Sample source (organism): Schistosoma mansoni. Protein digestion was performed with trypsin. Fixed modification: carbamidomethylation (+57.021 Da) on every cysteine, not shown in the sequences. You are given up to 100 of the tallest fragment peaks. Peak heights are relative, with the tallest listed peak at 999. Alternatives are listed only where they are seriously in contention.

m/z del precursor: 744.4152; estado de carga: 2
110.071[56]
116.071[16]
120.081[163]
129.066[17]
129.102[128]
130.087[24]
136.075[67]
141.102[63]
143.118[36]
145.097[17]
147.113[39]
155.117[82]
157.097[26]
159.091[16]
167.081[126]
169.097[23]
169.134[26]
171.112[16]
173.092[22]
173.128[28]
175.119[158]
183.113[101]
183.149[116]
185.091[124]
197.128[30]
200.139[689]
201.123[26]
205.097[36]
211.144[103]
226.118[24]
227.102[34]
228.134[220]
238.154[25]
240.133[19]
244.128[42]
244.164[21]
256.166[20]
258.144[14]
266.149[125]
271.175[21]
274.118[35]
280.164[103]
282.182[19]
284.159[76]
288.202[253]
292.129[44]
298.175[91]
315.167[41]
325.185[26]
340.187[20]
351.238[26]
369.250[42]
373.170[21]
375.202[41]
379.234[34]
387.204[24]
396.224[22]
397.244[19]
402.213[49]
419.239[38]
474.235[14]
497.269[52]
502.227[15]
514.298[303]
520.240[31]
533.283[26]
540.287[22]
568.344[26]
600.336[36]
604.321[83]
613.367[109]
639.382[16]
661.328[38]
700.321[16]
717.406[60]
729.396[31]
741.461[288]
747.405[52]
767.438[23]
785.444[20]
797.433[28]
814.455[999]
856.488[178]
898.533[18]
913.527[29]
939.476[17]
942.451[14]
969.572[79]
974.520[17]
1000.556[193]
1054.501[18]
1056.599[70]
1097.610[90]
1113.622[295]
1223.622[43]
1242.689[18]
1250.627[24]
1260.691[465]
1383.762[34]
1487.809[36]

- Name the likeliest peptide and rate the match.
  {"NIFGSLDKVPELR": "confident, 99%"}

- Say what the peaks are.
  a2 200.14
y11 1260.69
y4 514.30
y10 1113.62
y6 741.46
y2 288.20
b2 228.13
y7 856.49
immonium F 120.08
y1 175.12
y5 613.37
internal SL-H2O 183.11
y8 969.57
y9 1056.60
y4-NH3 497.27
internal FGS 292.13
internal DK 244.13
b3 375.20
internal FG 205.10
precursor 1487.81
internal FGS-H2O 274.12
internal PE 227.10
internal VP 197.13
internal SL-CO 173.13
internal VP-CO 169.13
internal SL 201.12
y2-NH3 271.18
internal GSLD 373.17
internal PEL 340.19
internal GSL-H2O 240.13
y11-H2O 1242.69
b9 974.52
b5-NH3 502.23
internal GSL 258.14